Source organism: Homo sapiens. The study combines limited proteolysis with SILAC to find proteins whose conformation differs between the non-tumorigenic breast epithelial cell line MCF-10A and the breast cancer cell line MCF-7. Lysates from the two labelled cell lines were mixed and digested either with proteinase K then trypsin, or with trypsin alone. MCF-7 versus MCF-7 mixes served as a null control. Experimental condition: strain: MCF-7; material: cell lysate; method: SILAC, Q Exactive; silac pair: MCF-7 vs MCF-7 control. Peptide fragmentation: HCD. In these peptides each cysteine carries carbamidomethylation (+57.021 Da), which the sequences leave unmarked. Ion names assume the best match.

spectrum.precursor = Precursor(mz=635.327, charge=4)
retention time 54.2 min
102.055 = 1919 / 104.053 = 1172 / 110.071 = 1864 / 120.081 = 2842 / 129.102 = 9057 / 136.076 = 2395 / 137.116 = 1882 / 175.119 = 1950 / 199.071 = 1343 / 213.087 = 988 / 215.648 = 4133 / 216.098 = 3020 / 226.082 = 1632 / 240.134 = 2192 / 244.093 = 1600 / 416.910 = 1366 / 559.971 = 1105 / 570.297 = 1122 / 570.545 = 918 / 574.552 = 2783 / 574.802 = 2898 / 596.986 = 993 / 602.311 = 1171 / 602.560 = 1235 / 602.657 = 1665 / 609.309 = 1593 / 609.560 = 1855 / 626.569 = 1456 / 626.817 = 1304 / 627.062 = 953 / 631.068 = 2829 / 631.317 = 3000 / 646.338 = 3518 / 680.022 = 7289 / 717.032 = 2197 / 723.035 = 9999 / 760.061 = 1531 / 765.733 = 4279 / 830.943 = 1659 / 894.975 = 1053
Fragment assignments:
175.119	y(1) +R
215.648	y(3)^2 +RV
416.910	y(10)^3
559.971	y(14)^3
602.657	y(15)^3 +Q
646.338	y(16)^3 +M
680.022	y(17)^3 +T
723.035	y(18)^3 +E
765.733	y(19)^3 +K
574.552	y(19)^4
244.093	b(2) +NE
830.943	y(14)-NH3^2
894.975	y(15)-NH3^2
226.082	b(2)-H2O
216.098	a(2)
631.068	prec-NH3^4
102.055	imm E
104.053	imm M
136.076	imm Y
574.802	y(19)^4 isotope
631.317	prec-NH3^4 isotope
Proposed peptide: NEKETMQSLNDRLASYLDRVR [very likely, 90%]
Elemental formula: C105H176N34O37S
Calculated mass: 2537.2656 Da
Matched intensity: 63%
From protein: Keratin, type I cytoskeletal 18 (KRT18, P05783)
Protein positions: 79-99
Taxon: Homo sapiens
Observed mass: 2537.279 Da
Stretches of unproven order: N1-E2, S8-D11, R12-D18, R19-V20